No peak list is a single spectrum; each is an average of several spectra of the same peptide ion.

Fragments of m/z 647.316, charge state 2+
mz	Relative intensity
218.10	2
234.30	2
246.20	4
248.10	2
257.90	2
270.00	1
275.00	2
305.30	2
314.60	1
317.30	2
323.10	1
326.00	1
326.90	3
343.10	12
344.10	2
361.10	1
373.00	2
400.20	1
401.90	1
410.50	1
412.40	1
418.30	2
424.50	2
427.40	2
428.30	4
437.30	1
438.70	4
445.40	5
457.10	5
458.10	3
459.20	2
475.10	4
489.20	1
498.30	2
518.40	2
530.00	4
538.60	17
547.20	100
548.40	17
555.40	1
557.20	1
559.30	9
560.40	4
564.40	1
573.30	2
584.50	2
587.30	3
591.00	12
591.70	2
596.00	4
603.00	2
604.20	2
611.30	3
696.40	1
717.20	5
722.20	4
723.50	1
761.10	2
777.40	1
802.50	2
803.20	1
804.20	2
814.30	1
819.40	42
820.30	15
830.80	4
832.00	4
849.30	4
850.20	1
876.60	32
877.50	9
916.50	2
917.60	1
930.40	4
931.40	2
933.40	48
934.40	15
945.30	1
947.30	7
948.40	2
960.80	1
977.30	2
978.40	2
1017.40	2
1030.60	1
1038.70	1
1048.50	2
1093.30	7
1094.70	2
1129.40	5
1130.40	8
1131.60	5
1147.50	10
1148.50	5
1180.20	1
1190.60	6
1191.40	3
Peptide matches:
- LSC(+57.02)GGPYNQAVK (0.99)
Modified residues: carbamidomethylation on C3 | Elemental formula: C55H88N16O18S | Theoretical neutral mass: 1292.6183 Da | Backbone bonds with an ion: 10 of 11 | Taxon: Schizosaccharomyces pombe
Peak annotations: y(2)+ at 246.20, y(3)+ at 317.30, b(3)-H2O+ at 343.10, y(4)-NH3+ at 428.30, y(8)++ at 438.70, y(4)+ at 445.40, b(5)-H2O+ at 457.10, b(5)+ at 475.10, y(10)++ at 547.20, y(5)+ at 559.30, y(5)+ isotope at 560.40, y(11)++ at 591.00, b(7)-H2O+ at 717.20, y(7)-NH3+ at 802.50, y(7)+ at 819.40, y(7)+ isotope at 820.30, b(8)+ at 849.30, b(8)+ isotope at 850.20, y(8)+ at 876.60, y(8)+ isotope at 877.50, y(9)+ at 933.40, y(9)+ isotope at 934.40, b(10)+ at 1048.50, b(11)-H2O+ at 1129.40, b(11)-NH3+ at 1130.40, b(11)-NH3+ isotope at 1131.60, b(11)+ at 1147.50, b(11)+ isotope at 1148.50

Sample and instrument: Species sampled: Schizosaccharomyces pombe. The peptide ions were fragmented by CID. The fragment scans are low resolution (about ±0.5 m/z).